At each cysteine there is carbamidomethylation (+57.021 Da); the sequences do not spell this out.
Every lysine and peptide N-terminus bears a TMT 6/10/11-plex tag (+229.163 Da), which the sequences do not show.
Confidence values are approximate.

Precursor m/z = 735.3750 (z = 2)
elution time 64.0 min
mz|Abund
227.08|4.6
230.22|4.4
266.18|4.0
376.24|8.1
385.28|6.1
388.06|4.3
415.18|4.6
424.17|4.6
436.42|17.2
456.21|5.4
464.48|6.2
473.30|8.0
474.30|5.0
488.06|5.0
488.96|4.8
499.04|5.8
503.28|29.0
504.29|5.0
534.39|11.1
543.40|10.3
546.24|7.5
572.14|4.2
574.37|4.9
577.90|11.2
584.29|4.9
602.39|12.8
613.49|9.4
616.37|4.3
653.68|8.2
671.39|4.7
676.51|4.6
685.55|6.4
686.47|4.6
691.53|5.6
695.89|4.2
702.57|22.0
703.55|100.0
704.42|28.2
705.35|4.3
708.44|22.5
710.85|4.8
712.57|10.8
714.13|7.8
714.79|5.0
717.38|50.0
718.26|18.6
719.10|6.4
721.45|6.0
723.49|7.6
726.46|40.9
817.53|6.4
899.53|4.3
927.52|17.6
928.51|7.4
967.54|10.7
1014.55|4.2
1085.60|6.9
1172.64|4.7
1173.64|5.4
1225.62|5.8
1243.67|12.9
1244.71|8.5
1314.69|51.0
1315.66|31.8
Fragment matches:
  227.08 y2
  385.28 y4
  456.21 y5
  543.40 y6
  967.54 y10
  503.28 b3
  602.39 b4
  927.52 b7
  1014.55 b8
  1085.60 b9
  1172.64 b10
  1243.67 b11
  1314.69 b12
  721.45 y8-H2O
  584.29 b4-H2O
  1225.62 b11-H2O
  574.37 a4
  899.53 a7
  726.46 prec-H2O(2+)
  504.29 b3 13C
  928.51 b7 13C
  1244.71 b11 13C
  1315.66 b12 13C
Sequence: SADVEPVSASAAH (confidence 0.99)
Modified residues: only the fixed ones | Molecular formula: C59[13C]4H101N16[15N]O23 | Calculated monoisotopic mass: 1468.7361 Da | Precursor error: -0.4 ppm | Cleavages seen: 8 of 12 | Stretches of unproven order: S1-D3, E5-V7

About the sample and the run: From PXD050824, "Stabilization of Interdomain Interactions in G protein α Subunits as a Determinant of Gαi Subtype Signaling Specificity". Source species: Homo sapiens. Digestion protease: trypsin. Spectra were acquired by CID fragmentation; the instrument was Orbitrap Fusion. Fragment masses are of low resolution, good to about 0.5 m/z.